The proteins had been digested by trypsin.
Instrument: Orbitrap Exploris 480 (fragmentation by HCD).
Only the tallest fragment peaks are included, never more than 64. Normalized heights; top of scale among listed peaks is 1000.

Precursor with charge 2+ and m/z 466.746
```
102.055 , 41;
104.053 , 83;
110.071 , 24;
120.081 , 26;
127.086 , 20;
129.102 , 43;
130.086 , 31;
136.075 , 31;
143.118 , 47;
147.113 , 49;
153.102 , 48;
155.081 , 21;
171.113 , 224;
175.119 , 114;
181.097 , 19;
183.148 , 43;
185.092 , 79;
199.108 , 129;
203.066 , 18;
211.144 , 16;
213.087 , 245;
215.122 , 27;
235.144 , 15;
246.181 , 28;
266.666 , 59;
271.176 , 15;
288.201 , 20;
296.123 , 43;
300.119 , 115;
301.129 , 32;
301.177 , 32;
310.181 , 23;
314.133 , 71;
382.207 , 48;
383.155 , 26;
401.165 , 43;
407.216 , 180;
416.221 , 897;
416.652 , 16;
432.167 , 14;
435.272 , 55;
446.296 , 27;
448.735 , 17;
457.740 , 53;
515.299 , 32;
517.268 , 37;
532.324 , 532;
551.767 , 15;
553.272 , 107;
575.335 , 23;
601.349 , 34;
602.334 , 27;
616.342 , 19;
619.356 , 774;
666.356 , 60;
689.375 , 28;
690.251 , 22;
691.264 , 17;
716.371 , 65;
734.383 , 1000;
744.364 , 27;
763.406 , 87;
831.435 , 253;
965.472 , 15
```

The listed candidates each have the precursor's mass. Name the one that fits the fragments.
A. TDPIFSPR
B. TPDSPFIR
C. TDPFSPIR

Answer: B (TPDSPFIR). Matches among the b and y ions: 6 for A, 13 for B and 7 for C.

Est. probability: 0.99
Fragment ions: Imm-F (120.081) | a2 (171.113) | y1 (175.119) | b2-H2O (181.097) | SP internal (185.092) | b2 (199.108) | DS internal (203.066) | PD internal (213.087) | y4^2 (266.666) | y2-NH3 (271.176) | y2 (288.201) | b3-H2O (296.123) | PDS internal (300.119) | y5-H2O^2 (301.177) | y5^2 (310.181) | b3 (314.133) | b4-H2O (383.155) | b4 (401.165) | y7-H2O^2 (407.216) | y7^2 (416.221) | y3 (435.272) | p-H2O^2 (457.740) | y4-NH3 (515.299) | y4 (532.324) | y5-H2O (601.349) | y5-NH3 (602.334) | y5 (619.356) | y6-H2O (716.371) | y6 (734.383) | y7 (831.435)
Looks chimeric with: MYHEEMESLVK [z=3] - y1 (147.113) | y2 (246.181) | b3 (432.167) | y4 (446.296) | y5 (575.335) | b5 (690.251)